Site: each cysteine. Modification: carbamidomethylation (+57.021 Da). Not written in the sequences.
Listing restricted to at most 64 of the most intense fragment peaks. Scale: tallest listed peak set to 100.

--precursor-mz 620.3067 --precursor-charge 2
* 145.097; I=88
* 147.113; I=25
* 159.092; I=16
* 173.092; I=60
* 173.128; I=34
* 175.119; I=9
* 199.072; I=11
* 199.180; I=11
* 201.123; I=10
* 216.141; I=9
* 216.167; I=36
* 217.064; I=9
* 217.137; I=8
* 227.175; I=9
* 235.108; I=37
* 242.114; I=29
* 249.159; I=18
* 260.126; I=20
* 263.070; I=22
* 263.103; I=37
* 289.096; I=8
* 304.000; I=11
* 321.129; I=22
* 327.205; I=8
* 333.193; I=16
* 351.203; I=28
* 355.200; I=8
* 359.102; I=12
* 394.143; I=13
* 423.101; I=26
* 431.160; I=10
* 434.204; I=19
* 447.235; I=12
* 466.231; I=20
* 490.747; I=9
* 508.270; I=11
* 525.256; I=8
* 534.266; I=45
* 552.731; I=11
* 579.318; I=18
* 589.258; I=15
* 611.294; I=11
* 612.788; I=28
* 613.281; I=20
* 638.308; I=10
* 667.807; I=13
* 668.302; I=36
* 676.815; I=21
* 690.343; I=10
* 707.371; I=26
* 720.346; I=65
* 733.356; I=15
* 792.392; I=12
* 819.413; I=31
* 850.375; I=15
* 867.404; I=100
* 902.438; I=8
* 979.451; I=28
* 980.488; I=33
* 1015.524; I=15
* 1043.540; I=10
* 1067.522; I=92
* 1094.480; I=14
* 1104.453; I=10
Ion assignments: {"147.113": "y1 +K", "351.203": "y3 +GF", "466.231": "y4 +D", "579.318": "y5 +L", "707.371": "y6 +Q", "867.404": "y7 +C", "434.204": "y7²⁺", "980.488": "y8 +L", "490.747": "y8²⁺", "1067.522": "y9 +S", "534.266": "y9²⁺", "173.092": "b2 +TA", "260.126": "b3 +S", "690.343": "y6-NH3", "850.375": "y7-NH3", "525.256": "y9-H2O²⁺", "242.114": "b3-H2O", "355.200": "b4-H2O", "145.097": "a2", "611.294": "p-H2O²⁺", "173.128": "internal-SL-CO", "201.123": "internal-SL", "289.096": "internal-CQ"}
Candidate sequences:
1. TASLCQLDGFK (confident, 99%)
Molecular formula: C53H86N14O18S; Theoretical neutral mass: 1238.5965 Da; Mass error: +1.9 ppm; Bond coverage: 8 of 10; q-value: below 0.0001; Source protein: Tumor protein p63-regulated gene 1-like protein (TPRG1L, Q32LJ4); Protein's organism: Bos taurus; Precursor neutral mass: 1238.599 Da
Another precursor seems to contribute: M[+15.9949]DCVWSNWK (2+, m/z 621.26): b2 263.070, y2 333.193, b3 423.101, y3 447.235, y5 720.346, y6 819.413, y7 979.451, y8 1094.480

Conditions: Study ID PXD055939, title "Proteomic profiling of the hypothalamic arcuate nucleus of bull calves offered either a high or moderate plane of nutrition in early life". The sample is from Bos taurus. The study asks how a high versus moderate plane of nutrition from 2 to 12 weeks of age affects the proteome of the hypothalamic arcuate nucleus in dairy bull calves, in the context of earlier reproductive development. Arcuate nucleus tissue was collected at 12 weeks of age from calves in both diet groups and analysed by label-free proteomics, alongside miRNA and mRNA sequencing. Sample details: material: hypothalamic arcuate nucleus. Proteins were digested with trypsin. The peptide ions were fragmented by HCD; the mass spectrometer was Q Exactive HF.